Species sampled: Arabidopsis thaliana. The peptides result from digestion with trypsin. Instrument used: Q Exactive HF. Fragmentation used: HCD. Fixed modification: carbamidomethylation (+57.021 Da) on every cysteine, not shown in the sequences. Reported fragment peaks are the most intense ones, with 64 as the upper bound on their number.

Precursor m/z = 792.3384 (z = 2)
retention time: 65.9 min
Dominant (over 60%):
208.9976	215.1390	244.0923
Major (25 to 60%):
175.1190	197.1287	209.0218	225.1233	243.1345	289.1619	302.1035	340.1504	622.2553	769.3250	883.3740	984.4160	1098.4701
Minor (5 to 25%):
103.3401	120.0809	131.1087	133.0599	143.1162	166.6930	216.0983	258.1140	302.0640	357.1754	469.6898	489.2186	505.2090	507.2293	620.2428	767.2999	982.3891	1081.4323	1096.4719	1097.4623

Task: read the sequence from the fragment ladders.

The 2+ precursor ion, m/z 792.3384, has neutral mass 1582.662 Da.

y fragments, read from the C-terminus, starting with one water and one proton (19.018):
y1 175.1190: +156.1012 = R
y2 289.1619: +114.0429 = N
y ion 507.2293: +218.0674 = a gap that could be A + M(+15.99), or M + S
y ion 622.2553: +115.0260 = D
y ion 769.3250: +147.0697 = F
y ion 883.3740: +114.0490 = N
y ion 984.4160: +101.0420 = T
y ion 1098.4701: +114.0541 = N
Remainder from the last y ion to MH+: 485.20 = a stretch that the mass alone does not identify

Together the steps give [485.20 Da]NTNFD[218.0674 Da]NR, with each open stretch written as its mass.

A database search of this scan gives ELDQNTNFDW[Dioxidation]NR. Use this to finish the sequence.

- ELDQ: calculated 485.212, observed 485.20
- W[Dioxidation]: calculated 218.069, observed 218.0674
Calculated mass 1582.665 Da; observed 1582.662 Da.

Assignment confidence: high, 90%
Peak assignments: 175.1190 is y1, 289.1619 is y2, 507.2293 is y3, 622.2553 is y4, 769.3250 is y5, 883.3740 is y6, 984.4160 is y7, 1098.4701 is y8, 243.1345 is b2, 489.2186 is y3-H2O, 1081.4323 is y8-NH3, 225.1233 is b2-H2O, 340.1504 is b3-H2O, 215.1390 is a2, 216.0983 is internal NT, 244.0923 is internal DQ, 357.1754 is internal LDQ, 120.0809 is immonium F